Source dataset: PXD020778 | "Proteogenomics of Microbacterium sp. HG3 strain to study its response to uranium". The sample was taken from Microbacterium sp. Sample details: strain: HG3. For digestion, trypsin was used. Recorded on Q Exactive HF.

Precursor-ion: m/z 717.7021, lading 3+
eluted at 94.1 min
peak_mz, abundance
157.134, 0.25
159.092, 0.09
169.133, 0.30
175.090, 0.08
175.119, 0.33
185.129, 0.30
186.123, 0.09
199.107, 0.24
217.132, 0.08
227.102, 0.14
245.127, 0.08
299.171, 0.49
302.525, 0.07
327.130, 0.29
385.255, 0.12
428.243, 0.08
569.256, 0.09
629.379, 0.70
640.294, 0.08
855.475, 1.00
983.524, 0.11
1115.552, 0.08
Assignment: ALNVPNDLEAMQPEPFPLR, 90%
Precursor mass error: +0.7 ppm; Intensity explained: 86%; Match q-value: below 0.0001; Measured neutral mass: 2150.084 Da
Ions assigned: {"157.134": "a2", "175.119": "y1", "185.129": "b2", "199.107": "PE-CO internal", "217.132": "PF-CO internal", "227.102": "PE internal", "245.127": "PF internal", "299.171": "b3", "327.130": "PND internal", "385.255": "y3", "428.243": "y7^2+", "569.256": "PNDLE internal", "629.379": "y5", "640.294": "PNDLEA internal", "855.475": "y7", "983.524": "y8"}